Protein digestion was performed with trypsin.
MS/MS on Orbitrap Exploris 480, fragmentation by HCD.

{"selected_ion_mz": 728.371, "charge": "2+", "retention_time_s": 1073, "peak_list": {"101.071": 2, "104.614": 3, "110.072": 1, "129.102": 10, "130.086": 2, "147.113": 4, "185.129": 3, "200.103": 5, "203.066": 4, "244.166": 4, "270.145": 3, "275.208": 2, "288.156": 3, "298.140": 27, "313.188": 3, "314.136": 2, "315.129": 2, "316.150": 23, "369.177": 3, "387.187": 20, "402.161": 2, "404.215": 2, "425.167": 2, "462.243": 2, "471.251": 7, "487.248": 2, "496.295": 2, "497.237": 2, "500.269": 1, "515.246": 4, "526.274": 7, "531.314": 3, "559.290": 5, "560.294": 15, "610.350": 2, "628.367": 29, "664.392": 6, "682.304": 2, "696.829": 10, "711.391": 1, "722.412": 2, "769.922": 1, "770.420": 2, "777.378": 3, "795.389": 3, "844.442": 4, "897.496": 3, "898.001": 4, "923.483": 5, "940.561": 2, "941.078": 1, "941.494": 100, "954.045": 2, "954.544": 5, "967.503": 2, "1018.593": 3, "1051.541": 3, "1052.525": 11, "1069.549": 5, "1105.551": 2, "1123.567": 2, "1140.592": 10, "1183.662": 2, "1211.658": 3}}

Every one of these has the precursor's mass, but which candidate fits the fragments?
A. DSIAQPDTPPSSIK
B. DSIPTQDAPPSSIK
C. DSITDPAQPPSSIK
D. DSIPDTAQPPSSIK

The answer is A.

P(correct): 0.99
Ion assignments: 147.113 y1+, 531.314 y5+, 628.367 y6+, 844.442 y8+, 941.494 y9+, 471.251 y9++, 1069.549 y10+, 1140.592 y11+, 203.066 b2+, 316.150 b3+, 387.187 b4+, 515.246 b5+, 129.102 y1-H2O+, 130.086 y1-NH3+, 610.350 y6-H2O+, 923.483 y9-H2O+, 462.243 y9-H2O++, 1051.541 y10-H2O+, 1052.525 y10-NH3+, 526.274 y10-H2O++, 1123.567 y11-NH3+, 298.140 b3-H2O+, 369.177 b4-H2O+, 497.237 b5-H2O+, 288.156 a3+, 487.248 a5+, 185.129 internal IA, 200.103 internal AQ, 313.188 internal IAQ, 314.136 internal PDT, 101.071 imm. Q